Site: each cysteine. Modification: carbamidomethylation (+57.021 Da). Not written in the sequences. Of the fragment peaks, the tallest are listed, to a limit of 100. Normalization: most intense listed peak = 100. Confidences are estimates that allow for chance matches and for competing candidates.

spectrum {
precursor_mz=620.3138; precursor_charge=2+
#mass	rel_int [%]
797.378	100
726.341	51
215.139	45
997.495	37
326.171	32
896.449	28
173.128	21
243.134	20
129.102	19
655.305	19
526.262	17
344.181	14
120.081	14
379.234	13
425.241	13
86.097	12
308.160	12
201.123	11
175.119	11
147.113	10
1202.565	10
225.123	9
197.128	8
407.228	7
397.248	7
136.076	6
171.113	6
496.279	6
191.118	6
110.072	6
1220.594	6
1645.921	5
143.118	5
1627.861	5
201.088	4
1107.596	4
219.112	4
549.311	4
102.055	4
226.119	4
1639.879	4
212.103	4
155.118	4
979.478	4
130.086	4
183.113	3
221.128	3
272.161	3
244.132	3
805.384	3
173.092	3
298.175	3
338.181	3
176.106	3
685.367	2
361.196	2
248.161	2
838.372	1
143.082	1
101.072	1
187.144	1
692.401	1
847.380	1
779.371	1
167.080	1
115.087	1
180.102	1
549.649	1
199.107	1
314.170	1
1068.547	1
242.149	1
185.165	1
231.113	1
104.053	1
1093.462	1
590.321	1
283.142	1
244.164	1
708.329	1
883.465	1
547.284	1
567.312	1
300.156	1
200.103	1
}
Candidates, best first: {"ELTVAAETSYR": "99%"}
Elemental formula: C53H86N14O20
Monoisotopic mass: 1238.6143 Da
Mass error: -1.0 ppm
Share of listed intensity explained: 71%
Cleavages seen: 8 of 10
From protein: Protein OBERON 3 (OBE3, Q94B71)
Taxon: Arabidopsis thaliana
Observed mass: 1238.613 Da
Order taken from the database: E1-L2, T8-S9
Explained peaks: 797.378 (y7) | 726.341 (y6) | 215.139 (a2) | 997.495 (y9) | 326.171 (b3-H2O) | 896.449 (y8) | 173.128 (internal-TV-CO) | 243.134 (b2) | 655.305 (y5) | 526.262 (y4) | 344.181 (b3) | 425.241 (b4-H2O) | 86.097 (immonium L/I) | 201.123 (internal-TV) | 175.119 (y1) | 225.123 (b2-H2O) | 136.076 (immonium Y) | 171.113 (internal-VA) | 496.279 (b5-H2O) | 143.118 (internal-VA-CO) | 201.088 (internal-AE) | 102.055 (a1) | 979.478 (y9-H2O) | 183.113 (internal-TV-H2O) | 272.161 (internal-TVA) | 173.092 (internal-AE-CO) | 338.181 (y2) | 143.082 (internal-AA) | 779.371 (y7-H2O) | 115.087 (internal-AA-CO) | 242.149 (internal-VAA) | 708.329 (y6-H2O) | 547.284 (y10-NH3 2+) | 567.312 (b6-H2O)

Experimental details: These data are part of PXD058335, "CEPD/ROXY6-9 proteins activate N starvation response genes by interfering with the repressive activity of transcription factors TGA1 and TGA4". The sample material stems from Arabidopsis thaliana. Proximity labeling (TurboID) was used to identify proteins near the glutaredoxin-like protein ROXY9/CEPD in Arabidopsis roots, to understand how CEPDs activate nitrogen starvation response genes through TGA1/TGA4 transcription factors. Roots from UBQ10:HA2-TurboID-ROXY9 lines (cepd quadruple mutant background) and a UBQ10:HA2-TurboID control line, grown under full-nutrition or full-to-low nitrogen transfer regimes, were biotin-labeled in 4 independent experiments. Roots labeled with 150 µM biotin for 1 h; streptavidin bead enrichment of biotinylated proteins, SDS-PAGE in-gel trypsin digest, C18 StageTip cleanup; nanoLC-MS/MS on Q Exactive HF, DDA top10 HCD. Sample conditions: strain: Col-0; material: root; treatment: biotin 150 µM, 1 h; extract: streptavidin pull-down of biotinylated proteins. Proteins were digested with trypsin. Data were collected on Q Exactive HF. Processing: isotope clusters collapsed and converted to charge 1; other peaks left as measured.